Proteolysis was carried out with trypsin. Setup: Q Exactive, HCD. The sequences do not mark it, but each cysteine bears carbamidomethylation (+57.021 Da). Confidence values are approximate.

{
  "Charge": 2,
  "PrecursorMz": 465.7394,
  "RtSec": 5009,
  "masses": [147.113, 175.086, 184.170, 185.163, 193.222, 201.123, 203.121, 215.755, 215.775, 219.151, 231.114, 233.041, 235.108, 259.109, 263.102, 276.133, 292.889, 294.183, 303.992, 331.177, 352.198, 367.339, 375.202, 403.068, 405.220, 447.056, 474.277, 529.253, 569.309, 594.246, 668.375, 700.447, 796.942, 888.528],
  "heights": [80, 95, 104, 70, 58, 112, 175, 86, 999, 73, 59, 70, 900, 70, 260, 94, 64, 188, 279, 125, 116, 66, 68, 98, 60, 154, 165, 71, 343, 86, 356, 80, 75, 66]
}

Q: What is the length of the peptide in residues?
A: Residue count: 7.

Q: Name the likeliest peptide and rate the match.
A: DFVFQFK
P(correct): 95%

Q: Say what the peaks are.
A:
- a2, 235.108
- y5, 668.375
- y4, 569.309
- b2, 263.102
- y2, 294.183
- y1, 147.113
- internal-VFQ, 375.202
- y3-17, 405.220

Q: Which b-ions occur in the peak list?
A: b2.

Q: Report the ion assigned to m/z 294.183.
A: m/z 294.183: y2, the last 2 residues (FK), charge 1+.